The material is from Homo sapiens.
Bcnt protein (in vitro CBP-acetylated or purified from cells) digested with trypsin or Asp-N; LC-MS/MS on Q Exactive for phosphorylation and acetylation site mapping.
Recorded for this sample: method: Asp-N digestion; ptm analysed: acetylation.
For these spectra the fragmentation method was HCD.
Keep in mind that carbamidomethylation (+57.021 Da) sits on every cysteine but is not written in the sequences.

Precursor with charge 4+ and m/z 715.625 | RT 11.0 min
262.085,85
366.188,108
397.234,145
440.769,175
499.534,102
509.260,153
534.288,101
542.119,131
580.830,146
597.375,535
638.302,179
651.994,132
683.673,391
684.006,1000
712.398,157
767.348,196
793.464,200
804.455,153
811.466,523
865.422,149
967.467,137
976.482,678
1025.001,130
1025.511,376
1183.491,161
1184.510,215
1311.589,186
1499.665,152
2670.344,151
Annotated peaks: 509.260 is y5, 638.302 is y6 +E, 767.348 is y7 +E, 1183.491 is y11, 1311.589 is y12 +K, 976.482 is y18^2+, 1025.001 is y19^2+ +P, 683.673 is y19^3+, 712.398 is b7, 811.466 is b8 +V, 967.467 is y18-H2O^2+, 793.464 is b8-H2O, 397.234 is b8-H2O^2+
Possible peptides:
1) DVGPKSKVPPSTQVKKGEETEETSSSK [0.90]
Modified residues: none | Formula: C120H203N33O47 | Monoisotopic mass: 2858.4509 Da | Precursor neutral mass: 2858.471 Da | Residues whose order the peaks leave open: D1-K7, P10-K15, G17-T20, T23-K27